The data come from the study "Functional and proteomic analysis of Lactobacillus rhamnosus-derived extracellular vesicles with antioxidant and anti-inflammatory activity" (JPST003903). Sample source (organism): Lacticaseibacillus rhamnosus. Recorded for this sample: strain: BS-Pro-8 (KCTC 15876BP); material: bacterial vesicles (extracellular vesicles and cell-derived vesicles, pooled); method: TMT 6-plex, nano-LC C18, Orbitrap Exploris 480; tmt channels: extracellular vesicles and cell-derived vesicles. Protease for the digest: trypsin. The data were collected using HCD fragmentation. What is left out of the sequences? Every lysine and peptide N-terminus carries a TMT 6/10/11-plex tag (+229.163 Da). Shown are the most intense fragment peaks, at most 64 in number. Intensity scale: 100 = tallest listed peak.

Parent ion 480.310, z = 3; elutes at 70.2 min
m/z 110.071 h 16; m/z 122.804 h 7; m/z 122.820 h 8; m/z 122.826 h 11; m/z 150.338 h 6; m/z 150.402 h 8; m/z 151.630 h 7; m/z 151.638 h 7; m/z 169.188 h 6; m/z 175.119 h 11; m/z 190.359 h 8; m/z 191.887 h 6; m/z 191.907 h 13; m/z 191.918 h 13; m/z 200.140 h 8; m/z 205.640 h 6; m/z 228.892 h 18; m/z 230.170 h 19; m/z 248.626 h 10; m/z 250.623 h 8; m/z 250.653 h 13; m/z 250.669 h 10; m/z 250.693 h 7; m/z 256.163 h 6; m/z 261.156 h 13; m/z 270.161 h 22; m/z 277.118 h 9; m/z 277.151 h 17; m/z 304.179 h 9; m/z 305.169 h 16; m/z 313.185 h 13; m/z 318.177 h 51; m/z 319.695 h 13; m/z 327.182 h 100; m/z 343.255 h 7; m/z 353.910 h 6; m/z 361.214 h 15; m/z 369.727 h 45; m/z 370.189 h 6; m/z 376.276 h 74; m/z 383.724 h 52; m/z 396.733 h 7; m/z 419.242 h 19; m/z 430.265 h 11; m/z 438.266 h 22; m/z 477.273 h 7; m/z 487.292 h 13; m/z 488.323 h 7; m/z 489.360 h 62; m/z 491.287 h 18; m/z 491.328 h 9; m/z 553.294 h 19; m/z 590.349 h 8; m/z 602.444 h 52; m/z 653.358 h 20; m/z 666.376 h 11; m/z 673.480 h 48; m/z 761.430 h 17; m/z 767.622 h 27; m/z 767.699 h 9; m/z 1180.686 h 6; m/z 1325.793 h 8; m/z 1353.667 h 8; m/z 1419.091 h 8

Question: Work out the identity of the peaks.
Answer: y1 +K = 376.276 | y2 +I = 489.360 | y3 +L = 602.444 | y4 +A = 673.480 | b2 +AH = 438.266 | b3++ +T = 270.161 | b4 +N = 653.358 | b4++ = 327.182 | b5++ +I = 383.724 | b6++ +A = 419.242 | b3-H2O++ = 261.156 | b4-H2O++ = 318.177 | imm H = 110.071 | cleaved tag = 230.170

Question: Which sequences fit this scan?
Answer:
1. AHTNIALIK 99%

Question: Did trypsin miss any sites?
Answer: None were missed.

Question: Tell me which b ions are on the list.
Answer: b2, b3, b4, b5 and b6.

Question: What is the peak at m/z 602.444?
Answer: The ion y3 accounts for m/z 602.444: the last 3 residues (LIK), charge 1+.

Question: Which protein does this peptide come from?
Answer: diphosphomevalonate decarboxylase (mvaD, A0AAP8J322), residues 7 to 15 (shared; other genes: 1).